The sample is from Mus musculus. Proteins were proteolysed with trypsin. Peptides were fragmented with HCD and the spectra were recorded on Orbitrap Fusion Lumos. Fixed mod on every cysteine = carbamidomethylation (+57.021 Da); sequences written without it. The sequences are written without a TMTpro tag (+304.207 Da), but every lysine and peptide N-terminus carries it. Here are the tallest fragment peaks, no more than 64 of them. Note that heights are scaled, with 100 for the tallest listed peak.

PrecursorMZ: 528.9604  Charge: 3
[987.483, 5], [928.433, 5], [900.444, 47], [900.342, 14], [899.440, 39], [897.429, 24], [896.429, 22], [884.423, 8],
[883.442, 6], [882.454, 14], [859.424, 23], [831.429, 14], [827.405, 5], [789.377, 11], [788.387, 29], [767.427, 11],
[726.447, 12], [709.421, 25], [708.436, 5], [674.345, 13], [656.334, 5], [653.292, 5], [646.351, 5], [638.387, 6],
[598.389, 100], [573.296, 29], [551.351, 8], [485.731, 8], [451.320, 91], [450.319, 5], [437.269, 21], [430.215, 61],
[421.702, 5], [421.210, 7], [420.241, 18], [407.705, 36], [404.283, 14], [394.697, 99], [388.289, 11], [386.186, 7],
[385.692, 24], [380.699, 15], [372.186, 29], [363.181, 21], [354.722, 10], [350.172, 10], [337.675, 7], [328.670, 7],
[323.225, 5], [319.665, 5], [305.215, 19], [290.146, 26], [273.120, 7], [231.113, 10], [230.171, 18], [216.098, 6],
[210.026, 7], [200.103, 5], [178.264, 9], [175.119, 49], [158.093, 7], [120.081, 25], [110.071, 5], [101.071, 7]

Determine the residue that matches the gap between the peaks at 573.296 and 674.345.
The gap amounts to 101.049; the matching residue is threonine (T) at residue mass 101.048.

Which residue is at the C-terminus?
K, that is, lysine.

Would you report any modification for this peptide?
Yes: oxidation on H2.

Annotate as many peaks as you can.
101.071: imm Q
110.071: imm H
120.081: imm F
200.103: int. AQ
216.098: int. TN
305.215: intact tag
328.670: b3-H2O++
337.675: b3++
385.692: b4-H2O++
386.186: b4-NH3++
394.697: b4++
420.241: b1
421.210: b5-H2O++
421.702: b5-NH3++
430.215: b5++
451.320: y1
485.731: b6-NH3++
573.296: b2
598.389: y2
646.351: a3
656.334: b3-H2O
674.345: b3
708.436: y3-H2O
709.421: y3-NH3
726.447: y3
788.387: b4
831.429: a5
859.424: b5
987.483: b6

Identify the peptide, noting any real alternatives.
{"DH(+15.99)TNAQFK": "fairly high"}

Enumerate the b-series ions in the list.
b1, b2, b3, b4, b5 and b6.